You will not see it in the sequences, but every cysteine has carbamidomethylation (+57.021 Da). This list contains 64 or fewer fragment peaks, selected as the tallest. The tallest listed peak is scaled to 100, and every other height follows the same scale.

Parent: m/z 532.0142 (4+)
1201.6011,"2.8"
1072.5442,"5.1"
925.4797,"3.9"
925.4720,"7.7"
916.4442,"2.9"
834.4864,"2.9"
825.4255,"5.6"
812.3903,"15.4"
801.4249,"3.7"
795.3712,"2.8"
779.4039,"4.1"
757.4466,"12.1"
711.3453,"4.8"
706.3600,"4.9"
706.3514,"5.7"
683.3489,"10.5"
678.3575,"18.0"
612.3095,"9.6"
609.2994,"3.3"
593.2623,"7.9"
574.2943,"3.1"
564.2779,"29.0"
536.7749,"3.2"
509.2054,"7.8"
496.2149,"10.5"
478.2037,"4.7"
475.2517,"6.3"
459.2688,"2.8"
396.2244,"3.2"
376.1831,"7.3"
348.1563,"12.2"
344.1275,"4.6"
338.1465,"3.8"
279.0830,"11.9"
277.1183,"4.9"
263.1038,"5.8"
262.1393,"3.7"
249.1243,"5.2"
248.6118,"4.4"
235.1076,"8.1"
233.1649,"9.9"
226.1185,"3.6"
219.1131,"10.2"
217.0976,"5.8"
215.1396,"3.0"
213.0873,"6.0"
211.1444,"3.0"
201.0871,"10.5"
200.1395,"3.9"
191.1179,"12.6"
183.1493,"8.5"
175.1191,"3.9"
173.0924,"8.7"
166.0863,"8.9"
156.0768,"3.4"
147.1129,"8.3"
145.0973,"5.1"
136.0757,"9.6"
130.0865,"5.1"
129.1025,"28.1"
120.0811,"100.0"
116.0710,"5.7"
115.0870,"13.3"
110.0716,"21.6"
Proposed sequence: HKDDPLFAEFIEAHVNDK (99%)
Mods: none | Molecular formula: C96H141N25O30 | Precursor error: +0.0 ppm | Backbone bonds with an ion: 12 of 17 | Precursor neutral mass: 2124.028 Da | Residues whose order the peaks leave open: H1-D4, F7-E9
What each peak is: {"immonium H": 110.0716, "immonium F": 120.0811, "y1-H2O": 129.1025, "y1-NH3": 130.0865, "y1": 147.1129, "int. AE-CO": 173.0924, "int. PL-CO": 183.1493, "int. FA-CO": 191.1179, "int. AE": 201.0871, "int. PL": 211.1444, "int. DP": 213.0873, "int. FA": 219.1131, "b4²⁺": 248.6118, "int. EF-CO": 249.1243, "y2": 262.1393, "int. EF": 277.1183, "int. EAH": 338.1465, "int. FAE": 348.1563, "y3": 376.1831, "y4": 475.2517, "b4-H2O": 478.2037, "b4": 496.2149, "y9²⁺": 536.7749, "b5": 593.2623, "y5": 612.3095, "a6": 678.3575, "y6": 683.3489, "b6": 706.3514, "y7-NH3": 795.3712, "y7": 812.3903, "y8": 925.4720, "y9": 1072.5442}

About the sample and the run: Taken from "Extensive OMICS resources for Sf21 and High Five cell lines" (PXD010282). Species in the dataset: Spodoptera frugiperda and Trichoplusia ni. Sample details: strain: Sf21; material: cells; extract: tryptic peptides, high pH reversed-phase prefractionated; method: MaxQuant Andromeda peak list, HCD FTMS. The digesting enzyme was trypsin. Charge deconvolution was applied to those fragments whose charge was readable.